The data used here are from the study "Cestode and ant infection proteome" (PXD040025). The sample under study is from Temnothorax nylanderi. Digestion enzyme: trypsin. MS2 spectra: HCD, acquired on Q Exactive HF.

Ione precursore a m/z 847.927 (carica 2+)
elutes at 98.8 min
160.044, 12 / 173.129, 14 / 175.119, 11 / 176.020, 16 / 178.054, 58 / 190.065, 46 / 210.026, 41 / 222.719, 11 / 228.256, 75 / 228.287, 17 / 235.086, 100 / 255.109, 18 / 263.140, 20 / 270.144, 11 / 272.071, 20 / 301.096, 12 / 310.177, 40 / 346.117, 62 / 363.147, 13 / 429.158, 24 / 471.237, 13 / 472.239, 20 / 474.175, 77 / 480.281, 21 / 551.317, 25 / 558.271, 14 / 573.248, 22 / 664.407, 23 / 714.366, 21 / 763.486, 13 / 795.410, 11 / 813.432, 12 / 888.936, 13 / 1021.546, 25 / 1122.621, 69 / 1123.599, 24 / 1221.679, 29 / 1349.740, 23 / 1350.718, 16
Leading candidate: (cam)-C(cam)QQVTEEVLAAVYK
Chance of being right: 0.75
Precursor neutral mass: 1693.839 Da
Assigned peaks: a1+ = 190.065, int VY = 263.140, y2+ = 310.177, b2+ = 346.117, b3+ = 474.175, y4+ = 480.281, y5+ = 551.317, b4+ = 573.248, y6+ = 664.407, y7+ = 763.486, y9+ = 1021.546, y10+ = 1122.621, y11+ = 1221.679, y12+ = 1349.740